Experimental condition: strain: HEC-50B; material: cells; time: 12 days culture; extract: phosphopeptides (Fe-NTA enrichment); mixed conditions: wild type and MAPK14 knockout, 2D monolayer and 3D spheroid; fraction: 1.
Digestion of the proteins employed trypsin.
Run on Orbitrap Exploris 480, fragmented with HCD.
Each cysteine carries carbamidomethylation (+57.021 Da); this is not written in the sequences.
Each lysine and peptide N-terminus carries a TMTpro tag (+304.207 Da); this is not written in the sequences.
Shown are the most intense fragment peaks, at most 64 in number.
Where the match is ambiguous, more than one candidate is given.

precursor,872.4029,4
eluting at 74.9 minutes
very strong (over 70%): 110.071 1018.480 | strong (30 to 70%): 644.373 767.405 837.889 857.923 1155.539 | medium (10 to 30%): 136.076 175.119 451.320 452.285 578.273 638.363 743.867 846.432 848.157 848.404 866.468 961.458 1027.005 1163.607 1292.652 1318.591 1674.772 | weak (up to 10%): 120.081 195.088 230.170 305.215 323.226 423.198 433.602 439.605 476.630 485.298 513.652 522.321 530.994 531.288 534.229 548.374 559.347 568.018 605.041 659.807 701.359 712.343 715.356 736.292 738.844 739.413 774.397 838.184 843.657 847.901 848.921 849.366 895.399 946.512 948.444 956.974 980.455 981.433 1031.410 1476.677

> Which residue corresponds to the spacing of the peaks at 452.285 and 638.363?
For a gap of 186.078, the match is tryptophan (W), with residue mass 186.079.

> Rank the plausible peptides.
FWEVIS(ph)DEHGIDPTGTYHGDSDLQLDR, 99%

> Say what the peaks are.
110.071 imm. H | 120.081 imm. F | 136.076 imm. Y | 175.119 y1+ | 195.088 internal-HG | 305.215 intact tag | 423.198 internal-HGID | 452.285 b1+ | 531.288 y4+ | 578.273 y10++ | 638.363 b2+ | 644.373 y5+ | 659.807 y11++ | 715.356 b9-H3PO4++ | 738.844 y13++ | 739.413 a3+ | 743.867 b10-H3PO4++ | 767.405 b3+ | 837.889 y15++ | 846.432 y7+ | 847.901 precursor-H3PO4++++ | 848.157 precursor-H3PO4++++ 13C | 848.404 precursor-H3PO4++++ 13C2 | 857.923 b12-H3PO4++ | 866.468 b4+ | 895.399 y16++ | 956.974 b14-H3PO4++ | 961.458 y8+ | 980.455 y18++ | 1018.480 y9+ | 1155.539 y10+ | 1163.607 b7-H3PO4+ | 1292.652 b8-H3PO4+ | 1318.591 y11+ | 1476.677 y13+ | 1674.772 y15+

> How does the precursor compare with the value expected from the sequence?
The error is +2.5 ppm, given a calculated m/z of 872.4007.